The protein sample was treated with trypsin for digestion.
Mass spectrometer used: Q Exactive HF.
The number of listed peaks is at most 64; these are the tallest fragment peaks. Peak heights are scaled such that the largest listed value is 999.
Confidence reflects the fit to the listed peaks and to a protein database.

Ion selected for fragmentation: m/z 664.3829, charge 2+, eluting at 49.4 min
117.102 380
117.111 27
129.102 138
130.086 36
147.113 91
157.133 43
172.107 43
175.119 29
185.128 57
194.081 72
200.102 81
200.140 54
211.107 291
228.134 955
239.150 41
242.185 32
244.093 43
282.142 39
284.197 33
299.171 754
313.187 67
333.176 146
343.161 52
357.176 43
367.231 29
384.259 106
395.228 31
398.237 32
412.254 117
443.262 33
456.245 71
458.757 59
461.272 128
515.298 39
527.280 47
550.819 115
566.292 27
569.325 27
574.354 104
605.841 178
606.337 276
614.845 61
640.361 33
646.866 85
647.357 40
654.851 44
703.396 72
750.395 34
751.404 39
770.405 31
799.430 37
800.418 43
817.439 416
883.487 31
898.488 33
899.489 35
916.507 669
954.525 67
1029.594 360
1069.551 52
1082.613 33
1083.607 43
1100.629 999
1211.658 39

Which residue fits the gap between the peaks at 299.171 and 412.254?
The spacing comes out at 113.083. That corresponds to leucine or isoleucine (L/I), residue mass 113.084.

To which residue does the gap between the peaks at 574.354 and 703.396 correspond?
The interval measures 129.042 and matches glutamate (E), residue mass 129.043.

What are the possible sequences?
VQAIVNELKGEK (confidence 0.99)

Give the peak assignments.
129.102 y1-H2O; 130.086 y1-NH3; 147.113 y1; 157.133 int(AI-CO); 172.107 int(QA-CO); 185.128 int(AI); 200.102 int(QA); 200.140 a2; 211.107 b2-NH3; 228.134 b2; 242.185 int(LK); 244.093 int(NE); 282.142 b3-NH3; 284.197 int(AIV); 299.171 b3; 313.187 int(QAI); 333.176 y3; 343.161 int(VNE); 357.176 int(NEL); 384.259 a4; 395.228 b4-NH3; 398.237 int(AIVN); 412.254 b4; 443.262 y4-H2O; 456.245 int(IVNE); 458.757 y8^2+; 461.272 y4; 515.298 y9^2+; 550.819 y10^2+; 574.354 y5; 605.841 y11-H2O^2+; 606.337 y11-NH3^2+; 614.845 y11^2+; 703.396 y6; 799.430 y7-H2O; 800.418 y7-NH3; 817.439 y7; 899.489 y8-NH3; 916.507 y8; 1029.594 y9; 1082.613 y10-H2O; 1083.607 y10-NH3; 1100.629 y10; 1211.658 y11-NH3

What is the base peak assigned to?
The signal at m/z 1100.629 corresponds to y10, namely the last 10 residues (AIVNELKGEK), charge 1+.

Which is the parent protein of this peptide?
Transcription termination/antitermination protein NusA (nusA, A0ABM5LWM3), residues 258 to 269.